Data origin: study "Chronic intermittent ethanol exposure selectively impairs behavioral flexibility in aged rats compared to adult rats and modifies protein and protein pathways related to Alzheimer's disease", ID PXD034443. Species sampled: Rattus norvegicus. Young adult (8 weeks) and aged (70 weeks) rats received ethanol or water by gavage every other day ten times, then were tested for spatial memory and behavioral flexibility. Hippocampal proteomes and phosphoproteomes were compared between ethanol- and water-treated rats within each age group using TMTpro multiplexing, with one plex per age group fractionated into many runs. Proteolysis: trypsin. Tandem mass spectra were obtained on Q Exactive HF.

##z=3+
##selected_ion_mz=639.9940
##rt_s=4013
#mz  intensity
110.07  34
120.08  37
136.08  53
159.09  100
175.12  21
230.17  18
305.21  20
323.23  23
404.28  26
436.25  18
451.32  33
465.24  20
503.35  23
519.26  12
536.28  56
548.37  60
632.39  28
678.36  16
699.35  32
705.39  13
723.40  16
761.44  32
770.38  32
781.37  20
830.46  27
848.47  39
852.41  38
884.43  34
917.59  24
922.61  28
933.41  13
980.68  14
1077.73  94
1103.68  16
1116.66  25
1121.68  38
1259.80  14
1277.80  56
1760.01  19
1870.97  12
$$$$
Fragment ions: y1 (175.12), y4 (536.28), y5 (699.35), y6 (770.38), y7 (884.43), b1 (404.28), b2 (503.35), b3 (632.39), b4 (761.44), b5 (848.47), y4-NH3 (519.26), b5-H2O (830.46), Imm-Y (136.08), Imm-W (159.09), intact tag (305.21)
Best candidate: (+304.21)-VVEESWNAYPYTR
Estimated confidence: 0.99
Modified residues: a TMTpro tag on the N-terminus
Calculated monoisotopic mass: 1916.9593 Da
Share of listed intensity explained: 43%
Protein's organism: Rattus norvegicus
Neutral mass: 1916.960 Da